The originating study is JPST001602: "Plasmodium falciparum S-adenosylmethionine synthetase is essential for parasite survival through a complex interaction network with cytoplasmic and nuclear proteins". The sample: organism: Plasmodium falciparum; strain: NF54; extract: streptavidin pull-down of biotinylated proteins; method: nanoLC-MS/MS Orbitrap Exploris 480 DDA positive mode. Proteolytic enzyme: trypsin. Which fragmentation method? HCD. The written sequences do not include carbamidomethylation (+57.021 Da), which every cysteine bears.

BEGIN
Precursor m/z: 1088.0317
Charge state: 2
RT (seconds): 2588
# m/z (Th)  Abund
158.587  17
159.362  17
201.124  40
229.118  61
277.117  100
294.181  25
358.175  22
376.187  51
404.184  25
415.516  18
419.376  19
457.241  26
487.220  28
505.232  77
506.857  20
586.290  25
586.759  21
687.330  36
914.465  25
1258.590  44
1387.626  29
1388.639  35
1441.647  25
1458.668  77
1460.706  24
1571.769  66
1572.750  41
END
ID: EVFEVLAENTENITEYFK - high, 99%
Modified residues: none
Elemental formula: C99H147N21O34
Calculated monoisotopic mass: 2174.0419 Da
Precursor error: +3.2 ppm
Precursor neutral mass: 2174.049 Da
Order not shown by the fragments: E1-V2, N9-E11, N12-I13, F17-K18
Interpreted peaks:
* 277.117 = internal FE
* 505.232 = b4
* 1458.668 = y12
* 1571.769 = y13
* 229.118 = b2
* 376.187 = b3
* 1258.590 = y10
* 1572.750 = b14-NH3
* 201.124 = a2
* 687.330 = y5
* 1388.639 = y11 isotope
* 1387.626 = y11
* 487.220 = b4-H2O
* 457.241 = y3
* 294.181 = y2
* 914.465 = y7
* 1441.647 = y12-NH3
* 586.290 = y4
* 358.175 = b3-H2O